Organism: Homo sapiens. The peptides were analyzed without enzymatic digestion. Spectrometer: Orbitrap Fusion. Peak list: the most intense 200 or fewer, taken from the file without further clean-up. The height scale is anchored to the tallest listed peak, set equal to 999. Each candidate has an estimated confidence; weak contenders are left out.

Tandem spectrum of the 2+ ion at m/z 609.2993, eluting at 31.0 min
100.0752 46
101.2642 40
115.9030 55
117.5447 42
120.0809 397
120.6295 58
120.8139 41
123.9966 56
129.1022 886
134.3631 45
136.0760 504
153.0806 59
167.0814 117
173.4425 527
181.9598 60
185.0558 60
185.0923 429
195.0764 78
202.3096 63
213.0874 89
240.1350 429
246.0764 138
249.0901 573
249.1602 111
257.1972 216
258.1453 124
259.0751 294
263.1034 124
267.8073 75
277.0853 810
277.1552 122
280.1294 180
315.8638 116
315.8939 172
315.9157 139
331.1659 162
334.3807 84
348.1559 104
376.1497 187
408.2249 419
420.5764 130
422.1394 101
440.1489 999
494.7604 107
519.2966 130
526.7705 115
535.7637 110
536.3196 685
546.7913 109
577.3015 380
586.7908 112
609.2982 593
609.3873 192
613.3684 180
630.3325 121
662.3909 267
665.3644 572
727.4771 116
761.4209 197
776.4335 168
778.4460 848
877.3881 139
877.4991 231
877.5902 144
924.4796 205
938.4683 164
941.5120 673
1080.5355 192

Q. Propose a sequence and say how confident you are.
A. {"M(+15.99)EYLEKKNF": "99%"}

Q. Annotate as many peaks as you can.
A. F immonium = 120.0809 | Y immonium = 136.0760 | b(2)-CH4SO = 213.0874 | int. EK-H2O = 240.1350 | a(2) = 249.0901 | int. YL-CO = 249.1602 | int. KK = 257.1972 | int. EK = 258.1453 | b(2)-H2O = 259.0751 | y(2)-NH3 = 263.1034 | b(2) = 277.0853 | int. YL = 277.1552 | y(2) = 280.1294 | b(3)-CH4SO = 376.1497 | y(3) = 408.2249 | b(3)-H2O = 422.1394 | b(3) = 440.1489 | y(4)-NH3 = 519.2966 | y(8)-H2O²⁺ = 526.7705 | y(4) = 536.3196 | p-CH4SO²⁺ = 577.3015 | p²⁺ = 609.2982 | y(5) = 665.3644 | y(6)-NH3 = 761.4209 | y(6) = 778.4460 | y(7)-NH3 = 924.4796 | b(7) = 938.4683 | y(7) = 941.5120

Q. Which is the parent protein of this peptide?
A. Tyrosine-protein kinase ABL1 (ABL1, P00519), residues 351 to 359 (not unique: other genes encoding it, 1).

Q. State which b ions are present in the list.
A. b2, b3 and b7.